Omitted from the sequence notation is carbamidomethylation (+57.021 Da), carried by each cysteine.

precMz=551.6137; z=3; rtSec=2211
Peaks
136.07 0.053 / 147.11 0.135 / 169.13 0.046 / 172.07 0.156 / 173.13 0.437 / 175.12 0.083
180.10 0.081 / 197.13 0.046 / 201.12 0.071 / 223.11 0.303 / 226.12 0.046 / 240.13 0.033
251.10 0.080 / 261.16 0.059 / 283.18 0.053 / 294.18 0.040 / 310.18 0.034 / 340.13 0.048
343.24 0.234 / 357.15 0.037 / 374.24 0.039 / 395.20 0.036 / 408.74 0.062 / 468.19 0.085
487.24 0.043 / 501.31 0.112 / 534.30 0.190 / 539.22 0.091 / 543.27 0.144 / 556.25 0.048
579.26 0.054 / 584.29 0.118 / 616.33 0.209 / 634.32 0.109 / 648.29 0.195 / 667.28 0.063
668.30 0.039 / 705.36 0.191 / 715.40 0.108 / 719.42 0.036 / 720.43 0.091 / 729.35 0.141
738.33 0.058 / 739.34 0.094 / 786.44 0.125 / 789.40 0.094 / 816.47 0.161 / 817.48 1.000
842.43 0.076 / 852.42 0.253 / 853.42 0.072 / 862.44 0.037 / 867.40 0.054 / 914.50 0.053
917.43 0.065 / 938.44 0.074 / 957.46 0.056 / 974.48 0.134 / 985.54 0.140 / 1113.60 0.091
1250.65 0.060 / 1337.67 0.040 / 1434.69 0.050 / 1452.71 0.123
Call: TVDSHQAQAVDGTPVK
Estimated confidence: very high, 99%
Modified residues: none | Theoretical neutral mass: 1651.8166 Da | Error: +1.6 ppm | Bonds covered: 11 of 15 | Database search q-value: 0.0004 | Protein: Hemocyanin/hexamerin middle domain-containing protein (g.21749, A0A1B6FNL6) | Protein positions: 356-371 | Cleavage: one end was not made by the enzyme | Order not fixed by the main ion series: T1-V2, D3-S4, G12-T13, P14-V15
Peak assignments:
y1 147.11
y3 343.24
y5 501.31
y6 616.33
y7 715.40
y8 786.44
y9 914.50
y10 985.54
y11 1113.60
y12 1250.65
y14 1452.71
b2 201.12
b6 668.30
b7 739.34
b8 867.40
b9 938.44
y14-H2O 1434.69
a2 173.13
internal-DSH 340.13
internal-DSHQ 468.19

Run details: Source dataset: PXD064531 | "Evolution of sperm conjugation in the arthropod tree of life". Conditions of this sample: organism: Cuerna striata; material: spermatostyles (pooled from several males); extract: SDS-PAGE gel slice, in-gel tryptic digest; fraction: gel slice 2. The enzyme used for digestion was trypsin. The mass spectrometer was Orbitrap Fusion Lumos.